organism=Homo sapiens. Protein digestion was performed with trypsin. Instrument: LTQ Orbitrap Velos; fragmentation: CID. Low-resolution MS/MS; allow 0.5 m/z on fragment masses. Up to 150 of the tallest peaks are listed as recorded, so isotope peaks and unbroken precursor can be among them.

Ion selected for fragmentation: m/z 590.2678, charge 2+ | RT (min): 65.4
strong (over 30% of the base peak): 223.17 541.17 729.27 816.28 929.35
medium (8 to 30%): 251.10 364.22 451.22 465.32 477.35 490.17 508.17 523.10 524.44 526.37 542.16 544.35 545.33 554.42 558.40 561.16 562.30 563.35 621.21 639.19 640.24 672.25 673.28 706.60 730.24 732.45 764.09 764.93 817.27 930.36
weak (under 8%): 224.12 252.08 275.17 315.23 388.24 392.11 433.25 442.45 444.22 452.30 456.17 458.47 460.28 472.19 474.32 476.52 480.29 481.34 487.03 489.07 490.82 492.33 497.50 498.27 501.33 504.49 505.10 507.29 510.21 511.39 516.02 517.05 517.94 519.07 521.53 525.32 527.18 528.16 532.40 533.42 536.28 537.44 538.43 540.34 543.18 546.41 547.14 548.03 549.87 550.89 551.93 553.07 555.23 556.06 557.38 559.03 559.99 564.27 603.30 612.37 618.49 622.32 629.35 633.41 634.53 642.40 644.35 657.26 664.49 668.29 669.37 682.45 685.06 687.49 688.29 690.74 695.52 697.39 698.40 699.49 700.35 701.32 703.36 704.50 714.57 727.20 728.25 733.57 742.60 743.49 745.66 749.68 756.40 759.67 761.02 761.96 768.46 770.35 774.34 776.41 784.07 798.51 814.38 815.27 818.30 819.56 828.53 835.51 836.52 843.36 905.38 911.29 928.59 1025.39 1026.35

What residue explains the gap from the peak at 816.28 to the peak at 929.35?
Measured gap 113.07 versus residue mass 113.08: a match to leucine or isoleucine (L/I).

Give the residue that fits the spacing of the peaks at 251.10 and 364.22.
Observed 113.12, residue mass 113.08, matched to leucine or isoleucine (L/I).

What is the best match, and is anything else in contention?
1. SYLSGMPEC[+57.0215]K[+8.0142] | 0.99

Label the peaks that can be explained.
y(4) = 541.17, y(7) = 816.28, y(6) = 729.27, y(8) = 929.35, a(2) = 223.17, y(7) 13C = 817.27, b(2) = 251.10, y(4) 13C = 542.16, y(8) 13C = 930.36, y(5) = 672.25, b(5)-H2O = 490.17, b(6) = 639.19, y(6) 13C = 730.24, b(6)-H2O = 621.21, b(5) = 508.17, y(4)-H2O = 523.10, b(3) = 364.22, y(8)^2 = 465.32, b(4) = 451.22, y(5) 13C = 673.28, b(6)-H2O 13C = 622.32, y(3) = 444.22, b(9) = 1025.39, b(4) 13C = 452.30

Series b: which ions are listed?
b2, b3, b4, b5, b6 and b9.

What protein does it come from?
AP-2 complex subunit mu (AP2M1, Q96CW1), residues 204 to 213.